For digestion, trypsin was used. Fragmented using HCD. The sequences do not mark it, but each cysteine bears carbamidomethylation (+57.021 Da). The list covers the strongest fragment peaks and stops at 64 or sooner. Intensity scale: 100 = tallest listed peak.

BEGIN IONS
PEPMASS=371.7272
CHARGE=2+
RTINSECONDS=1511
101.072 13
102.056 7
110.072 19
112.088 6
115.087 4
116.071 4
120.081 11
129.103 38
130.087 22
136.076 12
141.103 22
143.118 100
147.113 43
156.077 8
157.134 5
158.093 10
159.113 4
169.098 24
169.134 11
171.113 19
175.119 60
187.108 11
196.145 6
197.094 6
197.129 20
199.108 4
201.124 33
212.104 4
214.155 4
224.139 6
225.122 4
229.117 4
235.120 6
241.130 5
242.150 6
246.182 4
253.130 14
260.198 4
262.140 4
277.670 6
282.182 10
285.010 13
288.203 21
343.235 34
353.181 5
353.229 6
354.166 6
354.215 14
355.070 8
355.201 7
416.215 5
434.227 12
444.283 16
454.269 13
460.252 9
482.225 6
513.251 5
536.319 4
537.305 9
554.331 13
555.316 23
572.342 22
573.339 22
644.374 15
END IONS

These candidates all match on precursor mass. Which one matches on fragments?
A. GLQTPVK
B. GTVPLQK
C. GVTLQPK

Candidate A: GLQTPVK. Matched b and y ions by option: 6 for A, 2 for B and 1 for C.

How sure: 0.98
Matched peaks: imm(Q) 101.072; y1-H2O 129.103; y1-NH3 130.087; a2 143.118; y1 147.113; b2 171.113; y2 246.182; y5-H2O²⁺ 277.670; y3 343.235; y4 444.283; y5-H2O 554.331; y5-NH3 555.316; y5 572.342